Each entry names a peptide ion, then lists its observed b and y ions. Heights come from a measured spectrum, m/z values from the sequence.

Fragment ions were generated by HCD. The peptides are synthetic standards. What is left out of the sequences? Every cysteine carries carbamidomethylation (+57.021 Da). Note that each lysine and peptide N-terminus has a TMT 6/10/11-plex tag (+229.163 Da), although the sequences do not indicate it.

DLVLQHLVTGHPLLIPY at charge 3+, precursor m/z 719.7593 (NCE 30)
{"mz": 279.134, "i": 100} <y2>
{"mz": 345.197, "i": 2} <b1>
{"mz": 392.218, "i": 4} <y3>
{"mz": 468.279, "i": 13} <b6^2>
{"mz": 524.821, "i": 10} <b7^2>
{"mz": 557.350, "i": 4} <b3>
{"mz": 574.355, "i": 6} <b8^2>
{"mz": 618.386, "i": 4} <y5>
{"mz": 624.879, "i": 2} <b9^2>
{"mz": 653.390, "i": 3} <b10^2>
{"mz": 670.434, "i": 3} <b4>
{"mz": 721.919, "i": 29} <b11^2>
{"mz": 770.446, "i": 3} <b12^2>
{"mz": 798.492, "i": 8} <b5>
{"mz": 826.988, "i": 12} <b13^2>
{"mz": 883.530, "i": 31} <b14^2>
{"mz": 935.551, "i": 1} <b6>
{"mz": 940.072, "i": 25} <b15^2>
{"mz": 1048.635, "i": 1} <b7>
{"mz": 1147.704, "i": 1} <b8>

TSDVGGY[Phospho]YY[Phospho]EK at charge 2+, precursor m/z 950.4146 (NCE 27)
{"mz": 331.218, "i": 28} <b1>
{"mz": 376.276, "i": 55} <y1>
{"mz": 418.250, "i": 16} <b2>
{"mz": 505.318, "i": 7} <y2>
{"mz": 533.277, "i": 100} <b3>
{"mz": 632.345, "i": 55} <b4>
{"mz": 689.367, "i": 17} <b5>
{"mz": 746.388, "i": 6} <b6>
{"mz": 748.348, "i": 7} <y3>
{"mz": 911.411, "i": 15} <y4>
{"mz": 989.418, "i": 11} <b7>
{"mz": 1211.462, "i": 11} <y6>
{"mz": 1268.484, "i": 35} <y7>
{"mz": 1367.552, "i": 39} <y8>
{"mz": 1524.553, "i": 15} <b10>
{"mz": 1569.611, "i": 7} <y10>

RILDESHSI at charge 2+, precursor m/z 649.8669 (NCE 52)
{"mz": 110.071, "i": 100} <Imm-H>
{"mz": 132.102, "i": 2} <y1>
{"mz": 219.134, "i": 1} <y2>
{"mz": 364.237, "i": 16} <b4^2>
{"mz": 386.271, "i": 10} <b1>
{"mz": 428.758, "i": 2} <b5^2>
{"mz": 499.355, "i": 2} <b2>
{"mz": 612.439, "i": 2} <b3>
{"mz": 727.466, "i": 13} <b4>
{"mz": 856.509, "i": 2} <b5>

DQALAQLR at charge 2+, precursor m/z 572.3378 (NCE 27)
{"mz": 175.119, "i": 100} <y1>
{"mz": 345.197, "i": 80} <b1>
{"mz": 473.256, "i": 20} <b2>
{"mz": 544.293, "i": 20} <b3>
{"mz": 657.377, "i": 20} <b4>
{"mz": 728.414, "i": 20} <b5>
{"mz": 799.478, "i": 20} <y7>
{"mz": 856.473, "i": 20} <b6>
{"mz": 969.557, "i": 10} <b7>

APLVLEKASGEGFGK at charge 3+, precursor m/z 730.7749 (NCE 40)
{"mz": 301.207, "i": 100} <b1>
{"mz": 376.276, "i": 49} <y1>
{"mz": 398.260, "i": 7} <b2>
{"mz": 433.297, "i": 23} <y2>
{"mz": 511.344, "i": 26} <b3>
{"mz": 580.366, "i": 8} <y3>
{"mz": 605.402, "i": 9} <b7^2>
{"mz": 610.413, "i": 30} <b4>
{"mz": 637.387, "i": 32} <y4>
{"mz": 640.921, "i": 11} <b8^2>
{"mz": 669.893, "i": 18} <y9^2>
{"mz": 684.437, "i": 12} <b9^2>
{"mz": 723.497, "i": 13} <b5>
{"mz": 734.414, "i": 14} <y10^2>
{"mz": 766.430, "i": 7} <y5>
{"mz": 777.469, "i": 7} <b11^2>
{"mz": 790.956, "i": 22} <y11^2>
{"mz": 805.980, "i": 3} <b12^2>
{"mz": 823.451, "i": 22} <y6>
{"mz": 840.490, "i": 13} <y12^2>
{"mz": 852.539, "i": 13} <b6>
{"mz": 897.032, "i": 4} <y13^2>
{"mz": 910.483, "i": 35} <y7>
{"mz": 945.559, "i": 46} <y14^2>
{"mz": 981.520, "i": 35} <y8>
{"mz": 1209.797, "i": 3} <b7>
{"mz": 1338.778, "i": 6} <y9>
{"mz": 1580.905, "i": 6} <y11>

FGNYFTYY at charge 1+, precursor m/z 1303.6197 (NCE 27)
{"mz": 377.239, "i": 17} <b1>
{"mz": 434.260, "i": 9} <b2>
{"mz": 548.303, "i": 32} <b3>
{"mz": 711.366, "i": 63} <b4>
{"mz": 858.435, "i": 93} <b5>
{"mz": 959.482, "i": 100} <b6>
{"mz": 1122.546, "i": 84} <b7>

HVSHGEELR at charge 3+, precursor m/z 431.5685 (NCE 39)
{"mz": 175.119, "i": 31} <y1>
{"mz": 184.118, "i": 8} <b1^2>
{"mz": 233.652, "i": 1} <b2^2>
{"mz": 277.168, "i": 8} <b3^2>
{"mz": 288.203, "i": 43} <y2>
{"mz": 345.698, "i": 5} <b4^2>
{"mz": 367.229, "i": 100} <b1>
{"mz": 370.688, "i": 20} <y6^2>
{"mz": 374.209, "i": 8} <b5^2>
{"mz": 414.204, "i": 3} <y7^2>
{"mz": 417.246, "i": 13} <y3>
{"mz": 438.730, "i": 7} <b6^2>
{"mz": 466.298, "i": 40} <b2>
{"mz": 503.251, "i": 5} <b7^2>
{"mz": 546.288, "i": 10} <y4>
{"mz": 553.330, "i": 33} <b3>
{"mz": 603.310, "i": 86} <y5>
{"mz": 740.369, "i": 12} <y6>
{"mz": 827.401, "i": 12} <y7>
{"mz": 926.469, "i": 5} <y8>

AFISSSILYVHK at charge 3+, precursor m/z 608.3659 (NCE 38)
{"mz": 257.171, "i": 66} <y2^2>
{"mz": 301.207, "i": 5} <b1>
{"mz": 306.705, "i": 13} <y3^2>
{"mz": 376.276, "i": 85} <y1>
{"mz": 388.237, "i": 11} <y4^2>
{"mz": 444.779, "i": 6} <y5^2>
{"mz": 448.276, "i": 13} <b2>
{"mz": 513.335, "i": 100} <y2>
{"mz": 561.360, "i": 18} <b3>
{"mz": 612.403, "i": 38} <y3>
{"mz": 648.392, "i": 10} <b4>
{"mz": 724.411, "i": 3} <b11^2>
{"mz": 735.424, "i": 11} <b5>
{"mz": 775.466, "i": 25} <y4>
{"mz": 822.456, "i": 46} <b6>
{"mz": 888.550, "i": 9} <y5>
{"mz": 935.540, "i": 30} <b7>
{"mz": 1048.624, "i": 20} <b8>
{"mz": 1211.687, "i": 4} <b9>

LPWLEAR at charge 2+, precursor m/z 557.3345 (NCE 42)
{"mz": 175.119, "i": 59} <y1>
{"mz": 246.156, "i": 100} <y2>
{"mz": 343.254, "i": 88} <b1>
{"mz": 375.199, "i": 6} <y3>
{"mz": 386.211, "i": 2} <y6^2>
{"mz": 440.307, "i": 10} <b2>
{"mz": 488.283, "i": 10} <y4>
{"mz": 626.386, "i": 36} <b3>
{"mz": 674.362, "i": 10} <y5>
{"mz": 739.470, "i": 16} <b4>
{"mz": 771.415, "i": 76} <y6>
{"mz": 868.513, "i": 10} <b5>

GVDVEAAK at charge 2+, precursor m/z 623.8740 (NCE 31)
{"mz": 287.192, "i": 9} <b1>
{"mz": 376.276, "i": 27} <y1>
{"mz": 386.260, "i": 23} <b2>
{"mz": 447.313, "i": 12} <y2>
{"mz": 501.287, "i": 100} <b3>
{"mz": 518.350, "i": 36} <y3>
{"mz": 600.355, "i": 20} <b4>
{"mz": 647.393, "i": 24} <y4>
{"mz": 729.398, "i": 31} <b5>
{"mz": 746.461, "i": 78} <y5>
{"mz": 800.435, "i": 16} <b6>
{"mz": 861.488, "i": 27} <y6>
{"mz": 871.472, "i": 21} <b7>

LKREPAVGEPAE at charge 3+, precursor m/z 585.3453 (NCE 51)
{"mz": 148.060, "i": 100} <y1>
{"mz": 219.098, "i": 70} <y2>
{"mz": 316.150, "i": 36} <y3>
{"mz": 343.254, "i": 38} <b1>
{"mz": 350.760, "i": 18} <b2^2>
{"mz": 428.810, "i": 23} <b3^2>
{"mz": 493.332, "i": 25} <b4^2>
{"mz": 541.858, "i": 29} <b5^2>
{"mz": 577.377, "i": 53} <b6^2>
{"mz": 626.911, "i": 19} <b7^2>
{"mz": 655.421, "i": 21} <b8^2>
{"mz": 700.512, "i": 10} <b2>
{"mz": 719.943, "i": 5} <b9^2>

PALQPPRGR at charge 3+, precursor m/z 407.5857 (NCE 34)
{"mz": 175.119, "i": 67} <y1>
{"mz": 232.140, "i": 13} <y2>
{"mz": 291.677, "i": 34} <y5^2>
{"mz": 327.223, "i": 4} <b1>
{"mz": 355.706, "i": 8} <y6^2>
{"mz": 412.248, "i": 11} <y7^2>
{"mz": 447.767, "i": 12} <y8^2>
{"mz": 485.294, "i": 13} <y4>
{"mz": 511.344, "i": 100} <b3>
{"mz": 582.347, "i": 54} <y5>
{"mz": 639.403, "i": 29} <b4>
{"mz": 710.406, "i": 12} <y6>
{"mz": 894.527, "i": 8} <y8>